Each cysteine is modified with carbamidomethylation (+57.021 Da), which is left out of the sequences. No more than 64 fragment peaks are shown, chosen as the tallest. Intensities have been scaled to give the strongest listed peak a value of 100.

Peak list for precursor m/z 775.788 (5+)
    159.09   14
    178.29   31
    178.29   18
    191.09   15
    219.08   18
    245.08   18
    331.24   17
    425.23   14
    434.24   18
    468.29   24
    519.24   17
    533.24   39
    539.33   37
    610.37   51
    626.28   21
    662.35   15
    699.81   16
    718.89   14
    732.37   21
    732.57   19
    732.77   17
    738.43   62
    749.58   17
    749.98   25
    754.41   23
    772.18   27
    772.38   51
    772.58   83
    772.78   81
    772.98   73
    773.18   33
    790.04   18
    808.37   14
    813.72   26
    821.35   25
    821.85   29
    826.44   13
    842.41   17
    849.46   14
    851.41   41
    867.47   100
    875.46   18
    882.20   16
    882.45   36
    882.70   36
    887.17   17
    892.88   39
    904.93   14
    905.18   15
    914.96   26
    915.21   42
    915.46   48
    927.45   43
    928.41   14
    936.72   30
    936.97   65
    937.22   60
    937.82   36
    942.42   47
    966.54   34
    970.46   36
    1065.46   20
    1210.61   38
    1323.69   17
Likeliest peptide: MSMGHEVVGHWFNEE(me)VKENLALLDEVEQAAHALK, probability 80% / MSMGHEVVGHWFNE(me)EVKENLALLDEVEQAAHALK, probability 10%
The site of the modification is ambiguous.
From protein: UPF0231 protein YacL (yacL, P0A8E6) | Neutral mass: 3873.904 Da
Assignments (first sequence):
    159.09   14 = immonium W
    178.29   31 = unassigned
    178.29   18 = unassigned
    191.09   15 = a2
    219.08   18 = b2
    245.08   18 = int(DE)
    331.24   17 = y3
    425.23   14 = y8-H2O^2+
    434.24   18 = y8^2+
    468.29   24 = y4
    519.24   17 = unassigned
    533.24   39 = b10^2+
    539.33   37 = y5
    610.37   51 = y6
    626.28   21 = b11^2+
    662.35   15 = y12^2+
    699.81   16 = b12^2+
    718.89   14 = y13^2+
    732.37   21 = unassigned
    732.57   19 = unassigned
    732.77   17 = unassigned
    738.43   62 = y7
    749.58   17 = y33^5+
    749.98   25 = unassigned
    754.41   23 = y14^2+
    772.18   27 = parent-H2O^5+
    772.38   51 = parent-NH3^5+
    772.58   83 = parent-NH3^5+ isotope
    772.78   81 = parent-NH3^5+ 2nd isotope
    772.98   73 = parent-NH3^5+ 3rd isotope
    773.18   33 = unassigned
    790.04   18 = b20^3+
    808.37   14 = unassigned
    813.72   26 = b21^3+
    821.35   25 = b14^2+
    821.85   29 = b14^2+ isotope
    826.44   13 = y22^3+
    842.41   17 = unassigned
    849.46   14 = y8-H2O
    851.41   41 = b22^3+
    867.47   100 = y8
    875.46   18 = y23^3+
    882.20   16 = unassigned
    882.45   36 = unassigned
    882.70   36 = unassigned
    887.17   17 = unassigned
    892.88   39 = b15^2+
    904.93   14 = unassigned
    905.18   15 = unassigned
    914.96   26 = unassigned
    915.21   42 = unassigned
    915.46   48 = unassigned
    927.45   43 = b24^3+
    928.41   14 = b9
    936.72   30 = unassigned
    936.97   65 = unassigned
    937.22   60 = unassigned
    937.82   36 = unassigned
    942.42   47 = b16^2+
    966.54   34 = y9
    970.46   36 = b25^3+
    1065.46   20 = b10
    1210.61   38 = y11
    1323.69   17 = y12

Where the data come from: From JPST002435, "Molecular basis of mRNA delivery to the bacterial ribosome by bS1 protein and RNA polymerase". Sample species: Escherichia coli. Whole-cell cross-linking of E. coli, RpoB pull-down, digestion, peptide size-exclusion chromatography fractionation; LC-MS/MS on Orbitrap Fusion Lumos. Sample conditions: fraction: peptide SEC fraction 5. The digesting enzyme was trypsin. Mass spectrometer: Orbitrap Fusion Lumos. Fragmentation method: HCD.